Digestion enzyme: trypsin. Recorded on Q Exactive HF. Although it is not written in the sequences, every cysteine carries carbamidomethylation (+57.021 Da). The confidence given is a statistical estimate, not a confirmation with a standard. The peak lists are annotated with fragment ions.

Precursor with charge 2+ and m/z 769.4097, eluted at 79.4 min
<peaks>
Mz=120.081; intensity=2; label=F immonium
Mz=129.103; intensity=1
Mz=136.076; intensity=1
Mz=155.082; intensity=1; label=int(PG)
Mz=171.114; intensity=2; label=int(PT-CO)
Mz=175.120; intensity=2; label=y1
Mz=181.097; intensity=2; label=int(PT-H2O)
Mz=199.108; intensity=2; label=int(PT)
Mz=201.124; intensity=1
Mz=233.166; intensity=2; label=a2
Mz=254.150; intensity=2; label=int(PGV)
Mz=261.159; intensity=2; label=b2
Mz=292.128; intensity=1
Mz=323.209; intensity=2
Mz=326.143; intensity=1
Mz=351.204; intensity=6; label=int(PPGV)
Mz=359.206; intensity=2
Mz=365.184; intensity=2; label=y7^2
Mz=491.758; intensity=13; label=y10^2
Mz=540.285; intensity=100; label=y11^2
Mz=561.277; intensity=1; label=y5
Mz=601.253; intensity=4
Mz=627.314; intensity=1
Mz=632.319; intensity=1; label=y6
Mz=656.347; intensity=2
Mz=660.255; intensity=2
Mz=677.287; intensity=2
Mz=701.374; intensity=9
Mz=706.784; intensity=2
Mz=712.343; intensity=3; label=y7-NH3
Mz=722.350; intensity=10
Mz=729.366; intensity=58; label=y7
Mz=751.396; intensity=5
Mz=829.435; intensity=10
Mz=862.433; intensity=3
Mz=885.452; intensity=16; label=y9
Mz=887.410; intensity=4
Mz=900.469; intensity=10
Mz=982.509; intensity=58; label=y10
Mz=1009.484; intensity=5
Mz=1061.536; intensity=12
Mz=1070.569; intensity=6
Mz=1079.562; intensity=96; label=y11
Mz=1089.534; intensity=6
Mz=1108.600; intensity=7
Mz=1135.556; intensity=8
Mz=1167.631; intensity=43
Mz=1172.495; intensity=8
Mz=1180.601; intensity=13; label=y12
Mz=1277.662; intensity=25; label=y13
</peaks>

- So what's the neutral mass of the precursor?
  The calculation (m/z − 1.00728) × 2 returns 1536.805 Da.

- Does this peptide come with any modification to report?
  No.

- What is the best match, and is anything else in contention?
  FLPTPPGVPANSGQR (confidence 99%)

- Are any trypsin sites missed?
  No site was missed.

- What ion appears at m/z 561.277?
  m/z 561.277 is identified as y5, representing the last 5 residues (NSGQR), charge 1+.